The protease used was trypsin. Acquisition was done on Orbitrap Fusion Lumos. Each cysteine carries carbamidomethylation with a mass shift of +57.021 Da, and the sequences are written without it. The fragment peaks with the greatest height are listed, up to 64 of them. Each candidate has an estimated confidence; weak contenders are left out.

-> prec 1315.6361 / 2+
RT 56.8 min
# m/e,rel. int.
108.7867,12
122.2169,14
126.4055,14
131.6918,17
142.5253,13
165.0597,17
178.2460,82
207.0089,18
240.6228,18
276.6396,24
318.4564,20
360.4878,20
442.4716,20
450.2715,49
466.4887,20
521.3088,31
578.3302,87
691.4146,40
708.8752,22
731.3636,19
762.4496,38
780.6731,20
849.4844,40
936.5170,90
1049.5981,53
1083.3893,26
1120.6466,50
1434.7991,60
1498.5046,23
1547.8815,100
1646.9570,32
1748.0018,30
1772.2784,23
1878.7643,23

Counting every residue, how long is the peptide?
Number of residues: 26.

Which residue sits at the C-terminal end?
Lysine [K].

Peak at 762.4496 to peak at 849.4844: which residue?
Spacing 87.0348 -> serine (S), residue mass 87.0320.

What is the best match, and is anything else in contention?
GDQM[Oxidation]GM[Oxidation]CATVINSLALSSALGAFGVK (confidence 0.99)

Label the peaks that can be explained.
y4: 450.27
y5: 521.31
y6: 578.33
y7: 691.41
y8: 762.45
y9: 849.48
y10: 936.52
y11: 1049.60
y12: 1120.65
y15: 1434.80
y16: 1547.88
y17: 1646.96
y18: 1748.00
b10: 1083.39

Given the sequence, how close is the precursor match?
Expected m/z 1315.6348; deviation +1.0 ppm.

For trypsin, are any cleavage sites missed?
None.

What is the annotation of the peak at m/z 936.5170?
The signal at m/z 936.5170 corresponds to y10, namely the last 10 residues (SSALGAFGVK), charge 1+.

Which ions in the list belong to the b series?
b10.